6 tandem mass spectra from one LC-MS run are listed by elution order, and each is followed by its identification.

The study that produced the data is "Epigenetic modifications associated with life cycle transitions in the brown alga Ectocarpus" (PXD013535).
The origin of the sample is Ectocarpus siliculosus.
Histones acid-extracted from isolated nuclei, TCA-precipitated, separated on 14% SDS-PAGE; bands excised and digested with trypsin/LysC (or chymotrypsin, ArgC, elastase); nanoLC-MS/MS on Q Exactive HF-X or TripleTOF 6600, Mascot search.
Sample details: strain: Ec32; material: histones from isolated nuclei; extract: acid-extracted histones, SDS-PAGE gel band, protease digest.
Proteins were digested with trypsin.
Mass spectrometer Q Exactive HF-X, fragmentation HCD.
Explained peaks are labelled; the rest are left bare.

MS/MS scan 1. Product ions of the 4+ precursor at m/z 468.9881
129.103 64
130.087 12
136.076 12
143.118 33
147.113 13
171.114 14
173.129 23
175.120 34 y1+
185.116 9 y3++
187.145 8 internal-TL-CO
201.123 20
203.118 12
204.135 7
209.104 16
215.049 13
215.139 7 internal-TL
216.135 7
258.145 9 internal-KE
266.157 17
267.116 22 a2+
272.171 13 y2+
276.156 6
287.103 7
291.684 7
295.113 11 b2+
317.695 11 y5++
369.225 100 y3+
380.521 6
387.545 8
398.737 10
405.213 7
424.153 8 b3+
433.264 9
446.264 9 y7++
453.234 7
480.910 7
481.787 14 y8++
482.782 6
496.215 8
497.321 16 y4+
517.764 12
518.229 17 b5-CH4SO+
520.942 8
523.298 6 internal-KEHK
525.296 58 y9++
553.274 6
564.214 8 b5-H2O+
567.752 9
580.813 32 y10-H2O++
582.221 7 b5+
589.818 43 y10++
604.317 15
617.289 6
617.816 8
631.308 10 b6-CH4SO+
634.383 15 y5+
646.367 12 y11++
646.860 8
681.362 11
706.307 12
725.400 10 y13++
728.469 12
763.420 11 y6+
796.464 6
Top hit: M[Oxidation]FEGTLESAKEHKPPR 99%
Theoretical neutral mass: 1871.9200 Da
Cleavages seen: 13 of 15
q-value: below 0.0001
From protein: protein disulfide-isomerase (Pdi5, D8LG24)
Stretches of unproven order: M1-F2, G4-T5

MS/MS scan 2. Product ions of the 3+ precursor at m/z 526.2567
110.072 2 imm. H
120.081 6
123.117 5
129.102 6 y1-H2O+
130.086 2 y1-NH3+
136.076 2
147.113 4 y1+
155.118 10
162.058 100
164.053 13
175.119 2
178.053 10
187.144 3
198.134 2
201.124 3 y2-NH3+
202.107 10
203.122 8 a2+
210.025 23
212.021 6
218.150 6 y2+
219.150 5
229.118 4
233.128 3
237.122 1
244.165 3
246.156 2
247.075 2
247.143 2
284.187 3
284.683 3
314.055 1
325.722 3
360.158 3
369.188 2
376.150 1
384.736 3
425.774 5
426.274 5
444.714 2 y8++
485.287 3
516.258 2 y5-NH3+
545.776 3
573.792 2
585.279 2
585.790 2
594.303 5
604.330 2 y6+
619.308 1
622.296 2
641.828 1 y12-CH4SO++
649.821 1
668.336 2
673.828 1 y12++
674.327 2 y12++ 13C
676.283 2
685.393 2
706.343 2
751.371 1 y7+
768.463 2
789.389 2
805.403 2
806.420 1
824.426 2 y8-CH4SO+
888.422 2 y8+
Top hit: VMDLMVHM[Oxidation]ATVDAK 90%
Theoretical neutral mass: 1575.7459 Da
Cleavages seen: 6 of 13
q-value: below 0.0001
From protein: Glyceraldehyde-3-phosphate dehydrogenase (GAP, D7FSU9)
Stretches of unproven order: V1-M2, D3-V6, A9-D12

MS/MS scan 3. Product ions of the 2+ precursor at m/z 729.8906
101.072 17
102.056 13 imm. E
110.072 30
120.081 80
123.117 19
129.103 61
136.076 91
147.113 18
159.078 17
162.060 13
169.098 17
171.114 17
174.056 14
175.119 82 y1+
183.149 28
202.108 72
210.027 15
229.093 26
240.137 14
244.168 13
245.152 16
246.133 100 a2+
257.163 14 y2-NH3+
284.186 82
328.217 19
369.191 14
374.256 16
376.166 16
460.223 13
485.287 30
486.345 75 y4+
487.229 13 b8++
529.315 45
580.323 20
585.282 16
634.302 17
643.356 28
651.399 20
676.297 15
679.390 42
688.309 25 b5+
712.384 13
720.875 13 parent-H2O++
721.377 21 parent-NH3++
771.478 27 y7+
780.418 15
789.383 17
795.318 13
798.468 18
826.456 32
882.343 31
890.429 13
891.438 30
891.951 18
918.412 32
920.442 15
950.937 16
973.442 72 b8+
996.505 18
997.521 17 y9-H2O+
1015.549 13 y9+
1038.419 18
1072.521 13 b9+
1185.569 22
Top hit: IC[Carbamidomethyl]R[Methyl]EDVADVLVR 90%
Theoretical neutral mass: 1457.7660 Da
Cleavages seen: 5 of 11
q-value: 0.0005
From protein: NAD(P)-binding domain-containing protein (Esi_0120_0054, D7FIH3)
Stretches of unproven order: I1-R3, E4-D5, V6-D8, L10-V11

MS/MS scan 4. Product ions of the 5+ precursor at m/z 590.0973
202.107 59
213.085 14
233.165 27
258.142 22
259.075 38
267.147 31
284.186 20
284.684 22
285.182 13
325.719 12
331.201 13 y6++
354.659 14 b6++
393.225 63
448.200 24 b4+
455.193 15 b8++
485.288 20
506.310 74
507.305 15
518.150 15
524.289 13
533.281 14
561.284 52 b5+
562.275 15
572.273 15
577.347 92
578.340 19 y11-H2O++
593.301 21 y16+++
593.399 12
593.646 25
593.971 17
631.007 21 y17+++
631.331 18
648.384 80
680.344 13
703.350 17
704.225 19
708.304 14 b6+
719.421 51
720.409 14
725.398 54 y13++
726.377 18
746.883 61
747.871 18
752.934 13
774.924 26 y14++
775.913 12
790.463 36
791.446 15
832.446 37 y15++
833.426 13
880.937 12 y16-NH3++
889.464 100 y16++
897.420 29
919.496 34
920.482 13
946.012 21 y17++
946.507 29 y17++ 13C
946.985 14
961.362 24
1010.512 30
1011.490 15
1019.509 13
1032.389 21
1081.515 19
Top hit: RGM[Oxidation]SIM[Oxidation]NSFINDVFERVAGESGKLTR 90%
Theoretical neutral mass: 2945.4488 Da
Cleavages seen: 10 of 25
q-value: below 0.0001
From protein: Histone H2B (Esi_0037_0094, D7FWI8)
Stretches of unproven order: R1-S4, N7-S8, F14-E20, S21-R26
Likely interfering peptide: EM[Oxidation]SDGWKEAAAALFAR/3 at m/z 590.28, with 393.225 y3+, 506.310 y4+, 577.347 y5+, 648.384 y6+, 719.421 y7+, 790.463 y8+, 919.496 y9+

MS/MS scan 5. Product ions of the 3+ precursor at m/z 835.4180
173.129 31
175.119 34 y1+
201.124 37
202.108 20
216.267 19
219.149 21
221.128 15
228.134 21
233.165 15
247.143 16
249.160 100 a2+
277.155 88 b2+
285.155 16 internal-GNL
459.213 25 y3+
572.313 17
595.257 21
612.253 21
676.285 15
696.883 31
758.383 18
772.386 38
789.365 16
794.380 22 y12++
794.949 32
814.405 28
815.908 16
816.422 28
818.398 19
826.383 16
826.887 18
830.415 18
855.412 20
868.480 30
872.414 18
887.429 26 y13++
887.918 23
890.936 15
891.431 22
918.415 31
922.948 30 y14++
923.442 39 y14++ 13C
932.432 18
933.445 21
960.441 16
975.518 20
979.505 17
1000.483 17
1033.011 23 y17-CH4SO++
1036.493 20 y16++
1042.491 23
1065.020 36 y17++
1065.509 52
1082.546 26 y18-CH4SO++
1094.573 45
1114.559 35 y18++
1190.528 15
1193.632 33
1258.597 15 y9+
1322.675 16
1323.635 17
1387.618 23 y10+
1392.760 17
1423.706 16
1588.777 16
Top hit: IYVGNLAWTVEWQELKDHM[Oxidation]R 99%
Theoretical neutral mass: 2503.2318 Da
Cleavages seen: 10 of 19
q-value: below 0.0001
From protein: RRM domain-containing protein (Esi_0174_0047, D8LGN3)
Stretches of unproven order: I1-Y2, N5-L6, T9-V10, W12-D17, H18-M19

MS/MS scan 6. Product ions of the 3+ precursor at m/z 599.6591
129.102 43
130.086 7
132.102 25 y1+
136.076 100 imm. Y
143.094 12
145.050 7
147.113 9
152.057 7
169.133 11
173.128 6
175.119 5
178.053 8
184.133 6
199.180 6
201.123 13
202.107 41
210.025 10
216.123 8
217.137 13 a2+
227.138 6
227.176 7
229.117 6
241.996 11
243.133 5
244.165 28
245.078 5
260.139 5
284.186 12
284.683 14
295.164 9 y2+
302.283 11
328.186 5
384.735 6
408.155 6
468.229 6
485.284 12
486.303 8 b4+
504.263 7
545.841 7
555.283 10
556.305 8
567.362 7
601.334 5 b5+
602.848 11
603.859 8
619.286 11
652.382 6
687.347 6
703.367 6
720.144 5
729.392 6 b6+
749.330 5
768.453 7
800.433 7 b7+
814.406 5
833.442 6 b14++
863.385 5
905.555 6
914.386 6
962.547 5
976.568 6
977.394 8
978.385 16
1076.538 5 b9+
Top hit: LMKLDQAFEKLNAYL 99%
Theoretical neutral mass: 1795.9542 Da
Cleavages seen: 7 of 14
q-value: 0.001
From protein: Uncharacterized protein (Esi_0176_0063, D8LGT3)
Stretches of unproven order: L1-L4, F8-E9, K10-A13